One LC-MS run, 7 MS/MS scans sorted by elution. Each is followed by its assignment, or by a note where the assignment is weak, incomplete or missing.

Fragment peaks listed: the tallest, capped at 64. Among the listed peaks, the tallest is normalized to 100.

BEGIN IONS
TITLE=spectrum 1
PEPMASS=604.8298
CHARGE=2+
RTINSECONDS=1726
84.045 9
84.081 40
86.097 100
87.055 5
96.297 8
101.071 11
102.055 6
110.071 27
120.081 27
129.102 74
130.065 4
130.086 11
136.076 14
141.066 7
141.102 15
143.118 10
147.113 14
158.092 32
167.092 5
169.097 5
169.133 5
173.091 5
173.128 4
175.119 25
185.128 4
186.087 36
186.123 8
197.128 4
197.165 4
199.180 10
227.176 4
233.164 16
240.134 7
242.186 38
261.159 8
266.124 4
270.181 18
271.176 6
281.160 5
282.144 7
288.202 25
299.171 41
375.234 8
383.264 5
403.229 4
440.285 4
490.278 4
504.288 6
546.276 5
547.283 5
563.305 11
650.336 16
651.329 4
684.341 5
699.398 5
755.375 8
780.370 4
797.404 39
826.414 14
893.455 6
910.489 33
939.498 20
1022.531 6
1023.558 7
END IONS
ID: NAIIFSPH(cam)PR
Probability correct: 0.70
Fragment ions:
m/z 86.097: Imm-L/I
m/z 87.055: a1
m/z 110.071: Imm-H
m/z 120.081: Imm-F
m/z 158.092: a2
m/z 175.119: y1
m/z 185.128: int(AI)
m/z 186.087: b2
m/z 199.180: int(II-CO)
m/z 227.176: int(II)
m/z 233.164: int(IF-CO)
m/z 261.159: int(IF)
m/z 271.176: a3
m/z 281.160: b3-H2O
m/z 282.144: b3-NH3
m/z 299.171: b3
m/z 546.276: y4-NH3
m/z 563.305: y4
m/z 650.336: y5
m/z 780.370: y6-NH3
m/z 797.404: y6
m/z 893.455: y7-NH3
m/z 910.489: y7

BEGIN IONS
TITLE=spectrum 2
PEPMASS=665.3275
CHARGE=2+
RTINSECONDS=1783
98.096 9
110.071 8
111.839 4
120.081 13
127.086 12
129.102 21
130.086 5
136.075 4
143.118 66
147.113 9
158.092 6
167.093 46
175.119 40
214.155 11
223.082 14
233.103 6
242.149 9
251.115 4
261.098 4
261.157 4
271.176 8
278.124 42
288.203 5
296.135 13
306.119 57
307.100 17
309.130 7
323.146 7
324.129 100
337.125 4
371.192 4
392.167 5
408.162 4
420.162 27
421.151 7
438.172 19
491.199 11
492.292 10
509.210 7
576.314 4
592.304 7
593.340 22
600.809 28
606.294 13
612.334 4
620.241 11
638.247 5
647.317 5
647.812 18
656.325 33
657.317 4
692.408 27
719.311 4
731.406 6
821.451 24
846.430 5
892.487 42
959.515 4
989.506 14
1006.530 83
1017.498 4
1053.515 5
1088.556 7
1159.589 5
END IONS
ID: EH(cam)NAEVTGFIR
Probability correct: 0.35
Other contenders: (cam)-EHNAEVTGFIR [0.05]
Positional isomers that this scan does not fully resolve.
Fragment ions under the best match:
m/z 110.071: Imm-H
m/z 120.081: Imm-F
m/z 158.092: y1-NH3
m/z 175.119: y1
m/z 271.176: y2-NH3
m/z 288.203: y2
m/z 296.135: a2
m/z 306.119: b2-H2O
m/z 309.130: int(H(cam)N)
m/z 324.129: b2
m/z 420.162: b3-H2O
m/z 421.151: b3-NH3
m/z 438.172: b3
m/z 491.199: b4-H2O
m/z 492.292: y4
m/z 509.210: b4
m/z 576.314: y5-NH3
m/z 593.340: y5
m/z 600.809: y10++
m/z 620.241: b5-H2O
m/z 638.247: b5
m/z 656.325: p-H2O++
m/z 692.408: y6
m/z 719.311: b6-H2O
m/z 821.451: y7
m/z 892.487: y8
m/z 989.506: y9-NH3
m/z 1006.530: y9

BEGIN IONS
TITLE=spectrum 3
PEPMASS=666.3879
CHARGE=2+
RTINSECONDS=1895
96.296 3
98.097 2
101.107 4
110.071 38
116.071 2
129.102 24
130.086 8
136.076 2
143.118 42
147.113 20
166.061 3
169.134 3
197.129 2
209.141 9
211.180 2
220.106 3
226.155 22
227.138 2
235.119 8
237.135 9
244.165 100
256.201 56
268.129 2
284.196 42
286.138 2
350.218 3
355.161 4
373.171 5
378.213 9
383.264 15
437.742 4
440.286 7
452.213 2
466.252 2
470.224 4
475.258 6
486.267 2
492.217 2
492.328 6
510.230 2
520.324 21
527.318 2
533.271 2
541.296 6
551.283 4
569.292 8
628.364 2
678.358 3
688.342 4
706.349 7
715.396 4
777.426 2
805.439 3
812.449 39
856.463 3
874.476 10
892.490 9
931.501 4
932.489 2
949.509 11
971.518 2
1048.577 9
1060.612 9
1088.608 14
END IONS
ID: (cam)-LLVHPSTSPVPK
Probability correct: 0.70
Fragment ions:
m/z 101.107: Imm-K
m/z 110.071: Imm-H
m/z 129.102: y1-H2O
m/z 130.086: y1-NH3
m/z 143.118: a1
m/z 147.113: y1
m/z 169.134: int(PV-CO)
m/z 197.129: int(PV)
m/z 209.141: int(VH-CO)
m/z 226.155: y2-H2O
m/z 227.138: y2-NH3
m/z 235.119: int(HP)
m/z 237.135: int(VH)
m/z 244.165: y2
m/z 256.201: a2
m/z 268.129: int(PST-H2O)
m/z 284.196: b2
m/z 286.138: int(PST)
m/z 350.218: int(LVH)
m/z 373.171: int(PSTS)
m/z 383.264: b3
m/z 437.742: b8-H2O++
m/z 440.286: y4
m/z 466.252: y9-H2O++
m/z 470.224: int(PSTSP)
m/z 475.258: y9++
m/z 486.267: b9-H2O++
m/z 492.328: a4
m/z 520.324: b4
m/z 527.318: y5
m/z 569.292: int(PSTSPV)
m/z 628.364: y6
m/z 715.396: y7
m/z 812.449: y8
m/z 874.476: b8-H2O
m/z 892.490: b8
m/z 931.501: y9-H2O
m/z 932.489: y9-NH3
m/z 949.509: y9
m/z 1048.577: y10
m/z 1060.612: a10
m/z 1088.608: b10

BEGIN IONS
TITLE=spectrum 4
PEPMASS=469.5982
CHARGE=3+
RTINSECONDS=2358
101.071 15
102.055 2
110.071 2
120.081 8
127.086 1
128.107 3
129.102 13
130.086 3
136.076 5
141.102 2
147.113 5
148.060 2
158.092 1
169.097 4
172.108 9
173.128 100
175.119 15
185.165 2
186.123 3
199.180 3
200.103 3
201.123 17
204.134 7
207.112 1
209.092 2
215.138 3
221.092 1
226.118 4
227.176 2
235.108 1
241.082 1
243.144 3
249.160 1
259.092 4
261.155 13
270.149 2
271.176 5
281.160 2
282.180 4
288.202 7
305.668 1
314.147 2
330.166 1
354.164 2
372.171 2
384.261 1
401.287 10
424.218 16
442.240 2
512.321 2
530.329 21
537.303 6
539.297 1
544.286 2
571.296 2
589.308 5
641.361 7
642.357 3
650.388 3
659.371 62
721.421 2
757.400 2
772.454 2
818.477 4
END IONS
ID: (cam)-AANKFPAIIYGGK
Probability correct: 0.70
Fragment ions:
m/z 101.071: a1
m/z 120.081: Imm-F
m/z 129.102: y1-H2O
m/z 130.086: y1-NH3
m/z 136.076: Imm-Y
m/z 147.113: y1
m/z 172.108: a2
m/z 186.123: y2-H2O
m/z 200.103: b2
m/z 204.134: y2
m/z 243.144: y3-H2O
m/z 261.155: y3
m/z 282.180: int(PAI)
m/z 314.147: b3
m/z 424.218: y4
m/z 442.240: b4
m/z 537.303: y5
m/z 571.296: b5-H2O
m/z 589.308: b5
m/z 650.388: y6
m/z 721.421: y7
m/z 757.400: b7
m/z 818.477: y8

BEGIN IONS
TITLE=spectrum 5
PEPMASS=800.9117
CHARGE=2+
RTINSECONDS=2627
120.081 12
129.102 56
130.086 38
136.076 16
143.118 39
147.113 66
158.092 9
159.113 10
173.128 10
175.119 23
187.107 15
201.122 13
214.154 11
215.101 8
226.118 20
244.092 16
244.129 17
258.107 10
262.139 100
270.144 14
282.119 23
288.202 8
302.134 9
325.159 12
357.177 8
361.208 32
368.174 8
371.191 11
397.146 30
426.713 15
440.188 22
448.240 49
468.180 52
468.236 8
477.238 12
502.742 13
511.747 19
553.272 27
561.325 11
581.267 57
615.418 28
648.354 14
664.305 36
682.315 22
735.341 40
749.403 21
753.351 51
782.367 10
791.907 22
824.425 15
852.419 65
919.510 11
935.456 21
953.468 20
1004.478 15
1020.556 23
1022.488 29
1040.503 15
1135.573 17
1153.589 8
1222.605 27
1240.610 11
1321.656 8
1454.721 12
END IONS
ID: (cam)-SHDALTAVTSLSVDK
Probability correct: 0.45
Other contenders: SH(cam)DALTAVTSLSVDK [0.25]
Positional isomers that this scan does not fully resolve.
Fragment ions under the best match:
m/z 129.102: y1-H2O
m/z 130.086: y1-NH3
m/z 147.113: y1
m/z 159.113: int(SV-CO)
m/z 173.128: int(VT-CO)
m/z 187.107: int(SV)
m/z 201.122: int(VT)
m/z 215.101: int(VD)
m/z 244.129: y2-H2O
m/z 262.139: y2
m/z 282.119: b2
m/z 302.134: int(SVD)
m/z 361.208: y3
m/z 368.174: b7-H2O++
m/z 397.146: b3
m/z 426.713: b8++
m/z 440.188: a4
m/z 448.240: y4
m/z 468.180: b4
m/z 468.236: b9-H2O++
m/z 477.238: b9++
m/z 511.747: b10-H2O++
m/z 553.272: a5
m/z 561.325: y5
m/z 581.267: b5
m/z 648.354: y6
m/z 664.305: b6-H2O
m/z 682.315: b6
m/z 735.341: b7-H2O
m/z 749.403: y7
m/z 753.351: b7
m/z 791.907: p-H2O++
m/z 824.425: a8
m/z 852.419: b8
m/z 919.510: y9
m/z 935.456: b9-H2O
m/z 953.468: b9
m/z 1020.556: y10
m/z 1022.488: b10-H2O
m/z 1040.503: b10
m/z 1135.573: b11-H2O
m/z 1153.589: b11
m/z 1222.605: b12-H2O
m/z 1240.610: b12
m/z 1454.721: b14

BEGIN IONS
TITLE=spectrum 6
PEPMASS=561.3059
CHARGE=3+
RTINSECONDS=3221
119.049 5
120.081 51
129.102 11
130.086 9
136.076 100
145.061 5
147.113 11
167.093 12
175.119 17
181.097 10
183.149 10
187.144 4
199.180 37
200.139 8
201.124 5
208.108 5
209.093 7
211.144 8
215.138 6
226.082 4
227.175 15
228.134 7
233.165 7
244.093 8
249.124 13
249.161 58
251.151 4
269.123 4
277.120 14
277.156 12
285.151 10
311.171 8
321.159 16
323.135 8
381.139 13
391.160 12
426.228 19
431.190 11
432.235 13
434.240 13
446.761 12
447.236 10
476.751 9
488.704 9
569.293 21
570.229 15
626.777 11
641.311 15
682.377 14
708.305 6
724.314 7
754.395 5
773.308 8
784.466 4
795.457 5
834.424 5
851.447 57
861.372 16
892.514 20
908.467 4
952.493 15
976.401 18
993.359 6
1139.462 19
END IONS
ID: ILFENLTPLH(cam)ANSR
Probability correct: 0.75
Fragment ions:
m/z 120.081: Imm-F
m/z 175.119: y1
m/z 199.180: a2
m/z 227.175: b2
m/z 321.159: y5++
m/z 391.160: int(FEN)
m/z 426.228: y7++
m/z 476.751: y8++
m/z 641.311: y5
m/z 754.395: y6
m/z 834.424: y7-NH3
m/z 851.447: y7
m/z 952.493: y8

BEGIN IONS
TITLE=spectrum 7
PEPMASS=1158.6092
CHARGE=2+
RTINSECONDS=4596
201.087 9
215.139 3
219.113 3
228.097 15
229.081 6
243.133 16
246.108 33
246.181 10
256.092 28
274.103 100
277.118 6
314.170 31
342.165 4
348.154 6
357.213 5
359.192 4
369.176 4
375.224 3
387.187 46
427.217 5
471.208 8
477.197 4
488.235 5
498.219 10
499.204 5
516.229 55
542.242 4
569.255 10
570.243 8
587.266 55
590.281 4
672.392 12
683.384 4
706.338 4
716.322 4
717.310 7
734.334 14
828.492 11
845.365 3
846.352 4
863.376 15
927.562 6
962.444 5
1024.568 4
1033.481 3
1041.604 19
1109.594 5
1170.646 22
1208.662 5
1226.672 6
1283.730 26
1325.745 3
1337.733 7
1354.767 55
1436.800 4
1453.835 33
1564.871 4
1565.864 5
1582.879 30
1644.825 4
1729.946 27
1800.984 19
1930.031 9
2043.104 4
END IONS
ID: (cam)-SELEAFEVALENVRPTVEVK
Probability correct: 0.70
Fragment ions:
m/z 201.087: int(EA)
m/z 215.139: int(EL-CO)
m/z 219.113: int(AF)
m/z 243.133: int(EL)
m/z 246.108: a2
m/z 246.181: y2
m/z 256.092: b2-H2O
m/z 274.103: b2
m/z 277.118: int(FE)
m/z 314.170: int(LEA)
m/z 348.154: int(EAF)
m/z 357.213: y3-H2O
m/z 359.192: a3
m/z 369.176: b3-H2O
m/z 375.224: y3
m/z 387.187: b3
m/z 427.217: int(PTVE)
m/z 477.197: int(EAFE)
m/z 488.235: a4
m/z 498.219: b4-H2O
m/z 516.229: b4
m/z 569.255: b5-H2O
m/z 587.266: b5
m/z 672.392: y6
m/z 706.338: a6
m/z 716.322: b6-H2O
m/z 734.334: b6
m/z 828.492: y7
m/z 845.365: b7-H2O
m/z 863.376: b7
m/z 927.562: y8
m/z 962.444: b8
m/z 1024.568: y9-NH3
m/z 1033.481: b9
m/z 1041.604: y9
m/z 1170.646: y10
m/z 1283.730: y11
m/z 1337.733: y12-NH3
m/z 1354.767: y12
m/z 1436.800: y13-NH3
m/z 1453.835: y13
m/z 1564.871: y14-H2O
m/z 1565.864: y14-NH3
m/z 1582.879: y14
m/z 1644.825: b14
m/z 1729.946: y15
m/z 1800.984: y16
m/z 1930.031: y17
m/z 2043.104: y18

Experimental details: The specimen is from Escherichia coli. Protein cleavage by trypsin. The instrument in this experiment was Q Exactive; ions were fragmented by HCD.